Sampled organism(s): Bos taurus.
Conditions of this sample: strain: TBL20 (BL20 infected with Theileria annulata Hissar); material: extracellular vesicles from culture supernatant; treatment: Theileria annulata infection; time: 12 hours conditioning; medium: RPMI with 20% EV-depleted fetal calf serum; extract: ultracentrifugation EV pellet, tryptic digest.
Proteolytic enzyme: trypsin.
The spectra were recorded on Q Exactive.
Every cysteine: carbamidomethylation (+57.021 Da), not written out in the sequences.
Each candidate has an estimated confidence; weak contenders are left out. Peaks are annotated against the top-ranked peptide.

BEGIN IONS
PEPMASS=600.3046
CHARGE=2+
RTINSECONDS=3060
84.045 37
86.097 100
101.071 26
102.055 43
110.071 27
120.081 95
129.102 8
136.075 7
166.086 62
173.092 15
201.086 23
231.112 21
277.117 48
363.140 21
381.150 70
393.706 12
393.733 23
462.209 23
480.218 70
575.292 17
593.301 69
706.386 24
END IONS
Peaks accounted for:
166.086 y1
381.150 b3
480.218 b4
593.301 b5
706.386 b6
277.117 y2-H2O
363.140 b3-H2O
462.209 b4-H2O
575.292 b5-H2O
102.055 a1
173.092 internal-AE-CO
201.086 internal-AE
84.045 imm E-H2O
86.097 imm L/I
101.071 imm Q
110.071 imm H
120.081 imm F
Candidates: {"ENHVIIQAEF": 0.99}
PTMs: none; Calculated mass: 1198.5982 Da; Precursor error: -3.0 ppm; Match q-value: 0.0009; From protein: Major histocompatibility complex, class II, DR alpha (BOLA-DRA, F6QPB9); Organism: Bos taurus; Residues the ladder does not order: E1-H3, Q7-E9